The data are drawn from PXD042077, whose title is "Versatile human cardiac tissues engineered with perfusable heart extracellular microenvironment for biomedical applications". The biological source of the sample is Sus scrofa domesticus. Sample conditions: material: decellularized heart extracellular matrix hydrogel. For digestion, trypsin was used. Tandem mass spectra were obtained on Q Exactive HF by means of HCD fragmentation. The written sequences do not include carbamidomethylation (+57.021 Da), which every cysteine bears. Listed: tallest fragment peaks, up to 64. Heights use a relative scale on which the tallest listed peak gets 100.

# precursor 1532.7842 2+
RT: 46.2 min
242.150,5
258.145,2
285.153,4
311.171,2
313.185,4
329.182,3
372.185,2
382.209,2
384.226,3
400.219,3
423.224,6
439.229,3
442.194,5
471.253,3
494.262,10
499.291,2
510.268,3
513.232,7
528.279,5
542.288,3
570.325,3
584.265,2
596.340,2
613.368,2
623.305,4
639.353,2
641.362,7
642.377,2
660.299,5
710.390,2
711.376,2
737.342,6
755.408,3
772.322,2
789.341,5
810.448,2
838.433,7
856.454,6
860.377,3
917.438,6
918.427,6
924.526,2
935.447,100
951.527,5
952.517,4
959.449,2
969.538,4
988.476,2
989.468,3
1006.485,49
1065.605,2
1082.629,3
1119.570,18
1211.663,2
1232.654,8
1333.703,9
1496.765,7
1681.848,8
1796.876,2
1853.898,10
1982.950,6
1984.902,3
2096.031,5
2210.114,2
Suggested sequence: AAVAASGLNTLLEGDGQYTLLAPTNEAFEK
Confidence in the match: very strong
Also possible: -
Molecular formula: C135H214N34O47
Theoretical neutral mass: 3063.5401 Da
Mass error: +4.5 ppm
Matched intensity: 85%
Backbone bonds with an ion: 23 of 29
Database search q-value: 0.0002
Neutral mass: 3063.554 Da
Order not fixed by the main ion series: A1-V3, G16-Q17, P23-T24, F28-K30
Fragment ions:
242.150 b3
258.145 y2-H2O
311.171 internal LNT-H2O
313.185 b4
329.182 internal LNT
384.226 b5
423.224 y3
442.194 internal PTNE
471.253 b6
494.262 y4
510.268 b7-H2O
513.232 internal PTNEA
528.279 b7
613.368 a8
623.305 y5
641.362 b8
660.299 internal PTNEAF
737.342 y6
755.408 b9
856.454 b10
917.438 y8-H2O
918.427 y8-NH3
935.447 y8
951.527 b11-H2O
952.517 b11-NH3
969.538 b11
988.476 y9-H2O
989.468 y9-NH3
1006.485 y9
1065.605 b12-NH3
1082.629 b12
1119.570 y10
1211.663 b13
1232.654 y11
1333.703 y12
1496.765 y13
1681.848 y15
1796.876 y16
1853.898 y17
1982.950 y18
2096.031 y19